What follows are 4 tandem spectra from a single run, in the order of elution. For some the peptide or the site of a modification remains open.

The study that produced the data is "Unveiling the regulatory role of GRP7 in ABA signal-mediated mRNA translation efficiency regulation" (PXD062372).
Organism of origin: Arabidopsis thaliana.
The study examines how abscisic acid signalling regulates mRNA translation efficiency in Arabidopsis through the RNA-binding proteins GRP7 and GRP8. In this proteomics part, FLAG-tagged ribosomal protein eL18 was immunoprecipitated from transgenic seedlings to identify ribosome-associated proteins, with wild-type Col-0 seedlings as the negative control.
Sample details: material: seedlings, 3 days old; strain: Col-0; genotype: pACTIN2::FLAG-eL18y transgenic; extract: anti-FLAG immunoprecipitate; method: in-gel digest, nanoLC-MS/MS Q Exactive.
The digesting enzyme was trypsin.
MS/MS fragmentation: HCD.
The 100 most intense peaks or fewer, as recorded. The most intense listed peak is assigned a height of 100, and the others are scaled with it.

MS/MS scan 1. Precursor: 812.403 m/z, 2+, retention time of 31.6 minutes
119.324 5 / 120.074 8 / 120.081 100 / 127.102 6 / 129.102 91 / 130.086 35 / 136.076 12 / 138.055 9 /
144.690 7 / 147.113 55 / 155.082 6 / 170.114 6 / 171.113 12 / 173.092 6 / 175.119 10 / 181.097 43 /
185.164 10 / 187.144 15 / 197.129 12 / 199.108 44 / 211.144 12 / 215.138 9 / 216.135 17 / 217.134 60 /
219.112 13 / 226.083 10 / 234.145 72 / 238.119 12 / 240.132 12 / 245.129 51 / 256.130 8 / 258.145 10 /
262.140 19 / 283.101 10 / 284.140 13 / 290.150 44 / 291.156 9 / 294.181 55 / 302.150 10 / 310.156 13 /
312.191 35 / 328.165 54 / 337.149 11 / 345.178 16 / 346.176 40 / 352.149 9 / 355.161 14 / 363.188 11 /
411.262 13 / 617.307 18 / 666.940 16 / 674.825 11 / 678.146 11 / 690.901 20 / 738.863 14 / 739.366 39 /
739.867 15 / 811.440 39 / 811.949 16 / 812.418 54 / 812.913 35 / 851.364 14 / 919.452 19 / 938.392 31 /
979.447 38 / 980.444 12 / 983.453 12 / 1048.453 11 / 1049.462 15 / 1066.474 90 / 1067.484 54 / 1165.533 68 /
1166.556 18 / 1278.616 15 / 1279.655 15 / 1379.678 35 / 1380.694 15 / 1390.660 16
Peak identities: 120.08: imm(F), 129.10: y1-H2O+, 130.09: y1-NH3+, 147.11: y1+, 171.11: int. PT-CO, 181.10: int. PT-H2O, 187.14: int. TL-CO, 197.13: int. TL-H2O, 199.11: int. PT, 215.14: int. TL, 216.14: y2-H2O+, 217.13: a2+, 234.15: y2+, 245.13: b2+, 294.18: int. PTL-H2O, 312.19: int. PTL, 328.17: b3-H2O+, 345.18: y3-H2O+, 346.18: b3+, 352.15: int. E[Cation:Na]SL, 363.19: y3+, 411.26: int. PTLV, 738.86: y13++, 979.45: y8+, 980.44: y8+ M+1, 1048.45: y9-H2O+, 1049.46: y9-NH3+, 1066.47: y9+, 1067.48: y9+ M+1, 1165.53: y10+, 1278.62: y11+, 1379.68: y12+, 1390.66: b12+
Plausible peptides:
#1 FPTLVSHQESLESK + a sodium ion in place of a proton (+21.982 Da) (site open): 90%

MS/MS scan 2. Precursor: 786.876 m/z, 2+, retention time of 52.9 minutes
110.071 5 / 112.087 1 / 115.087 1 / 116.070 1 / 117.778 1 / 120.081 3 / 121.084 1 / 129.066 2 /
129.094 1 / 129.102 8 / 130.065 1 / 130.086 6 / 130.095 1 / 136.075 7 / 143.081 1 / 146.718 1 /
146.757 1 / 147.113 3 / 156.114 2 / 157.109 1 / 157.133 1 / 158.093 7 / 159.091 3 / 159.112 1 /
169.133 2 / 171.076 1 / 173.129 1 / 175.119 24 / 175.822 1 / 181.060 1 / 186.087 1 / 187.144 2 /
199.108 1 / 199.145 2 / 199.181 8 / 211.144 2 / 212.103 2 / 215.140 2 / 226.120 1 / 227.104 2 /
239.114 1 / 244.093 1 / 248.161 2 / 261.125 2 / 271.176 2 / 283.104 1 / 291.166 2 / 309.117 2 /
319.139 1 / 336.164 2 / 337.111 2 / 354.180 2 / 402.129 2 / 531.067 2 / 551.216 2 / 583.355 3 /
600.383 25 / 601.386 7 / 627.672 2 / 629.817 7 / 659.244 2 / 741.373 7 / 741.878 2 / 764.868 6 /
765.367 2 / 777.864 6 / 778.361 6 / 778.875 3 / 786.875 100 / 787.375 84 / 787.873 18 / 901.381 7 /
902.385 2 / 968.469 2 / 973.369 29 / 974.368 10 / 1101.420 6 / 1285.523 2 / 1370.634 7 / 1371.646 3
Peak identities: no ion series assigned
Plausible peptides: no peptide assigned

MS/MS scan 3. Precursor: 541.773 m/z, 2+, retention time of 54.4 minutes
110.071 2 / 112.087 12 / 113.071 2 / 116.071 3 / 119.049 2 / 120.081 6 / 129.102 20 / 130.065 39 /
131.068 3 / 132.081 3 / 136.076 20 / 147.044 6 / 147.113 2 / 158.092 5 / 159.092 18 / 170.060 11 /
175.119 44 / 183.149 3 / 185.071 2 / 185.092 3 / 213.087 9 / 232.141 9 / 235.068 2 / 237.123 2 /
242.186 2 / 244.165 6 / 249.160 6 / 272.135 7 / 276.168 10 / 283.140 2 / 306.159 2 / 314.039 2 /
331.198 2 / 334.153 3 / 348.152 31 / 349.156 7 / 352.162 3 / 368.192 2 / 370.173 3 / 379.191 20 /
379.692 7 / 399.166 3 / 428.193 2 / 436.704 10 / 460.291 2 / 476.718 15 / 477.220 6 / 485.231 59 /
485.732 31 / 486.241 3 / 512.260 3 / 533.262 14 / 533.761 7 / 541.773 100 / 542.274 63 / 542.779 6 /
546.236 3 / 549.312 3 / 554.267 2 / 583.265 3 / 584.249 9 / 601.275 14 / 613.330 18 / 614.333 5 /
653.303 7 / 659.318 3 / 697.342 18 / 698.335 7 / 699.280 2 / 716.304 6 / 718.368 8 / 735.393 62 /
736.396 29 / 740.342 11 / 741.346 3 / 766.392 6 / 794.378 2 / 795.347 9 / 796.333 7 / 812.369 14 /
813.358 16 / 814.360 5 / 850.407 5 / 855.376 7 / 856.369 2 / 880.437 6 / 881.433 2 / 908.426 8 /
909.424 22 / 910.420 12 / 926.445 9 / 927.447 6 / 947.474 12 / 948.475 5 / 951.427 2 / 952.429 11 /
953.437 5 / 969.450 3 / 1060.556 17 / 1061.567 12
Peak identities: 112.09: imm(R-NH3), 120.08: imm(F), 158.09: y1-NH3+, 159.09: imm(W), 175.12: y1+, 183.15: a2+, 235.07: int. PD[Cation:Na], 272.14: y2-NH3+, 306.16: int. WF-CO, 334.15: int. WF, 348.15: b3+, 349.16: b3+ M+1, 428.19: y6-NH3++, 436.70: y6++, 476.72: y7-NH3++, 477.22: y7-NH3++ M+1, 485.23: y7++, 485.73: y7++ M+1, 533.26: p-NH3++, 533.76: p-NH3++ M+1, 541.77: p++, 542.27: p++ M+1, 542.78: p++ M+2, 549.31: y4+, 584.25: int. D[Cation:Na]WFL, 718.37: y5-NH3+, 735.39: y5+, 736.40: y5+ M+1, 766.39: a6+, 794.38: b6+, 795.35: int. PD[Cation:Na]WFLN, 855.38: y6-NH3+, 880.44: a7+, 881.43: a7+ M+1, 908.43: b7+, 952.43: y7-NH3+, 953.44: y7-NH3+ M+1, 969.45: y7+
Plausible peptides:
#1 IPDWFLNR plus a sodium ion in place of a proton (+21.982 Da), site not determined: 90%

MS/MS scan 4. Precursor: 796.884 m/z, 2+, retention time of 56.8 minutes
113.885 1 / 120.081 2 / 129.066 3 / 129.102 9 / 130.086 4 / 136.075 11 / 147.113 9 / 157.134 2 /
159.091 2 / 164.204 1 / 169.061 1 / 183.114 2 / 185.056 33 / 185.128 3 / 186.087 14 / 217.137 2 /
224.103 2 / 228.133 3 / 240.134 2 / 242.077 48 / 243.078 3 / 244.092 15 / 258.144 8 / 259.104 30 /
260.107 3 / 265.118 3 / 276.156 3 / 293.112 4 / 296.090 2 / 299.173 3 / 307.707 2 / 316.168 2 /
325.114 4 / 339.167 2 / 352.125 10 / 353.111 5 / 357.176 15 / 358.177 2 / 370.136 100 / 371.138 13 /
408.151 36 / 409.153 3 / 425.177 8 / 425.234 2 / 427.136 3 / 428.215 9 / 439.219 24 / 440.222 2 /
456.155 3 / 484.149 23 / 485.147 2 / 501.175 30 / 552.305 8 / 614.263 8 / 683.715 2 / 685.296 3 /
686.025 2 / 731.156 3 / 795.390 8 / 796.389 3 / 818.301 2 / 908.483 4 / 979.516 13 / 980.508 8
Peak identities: 129.10: y1-H2O+, 130.09: y1-NH3+, 136.08: imm(Y), 147.11: y1+, 157.13: int. LA-CO, 185.06: b2+, 185.13: int. LA, 186.09: int. GQ, 228.13: int. IN, 242.08: b3+, 243.08: b3+ M+1, 244.09: int. NE, 258.14: y2-H2O+, 260.11: int. QM, 265.12: int. YE-CO, 276.16: y2+, 293.11: int. YE, 299.17: int. AIN, 316.17: int. MLA, 339.17: int. INE-H2O, 352.13: b4-H2O+, 353.11: b4-NH3+, 357.18: int. INE, 358.18: int. INE M+1, 370.14: b4+, 371.14: b4+ M+1, 428.22: int. AINE, 439.22: y3+, 440.22: y3+ M+1, 484.15: b5-NH3+, 501.18: b5+, 552.31: y4+, 614.26: b6+, 685.30: b7+, 908.48: y7+, 979.52: y8+
Plausible peptides:
#1 SN[Ammonia-loss]GQMLAINEIYEK: 70%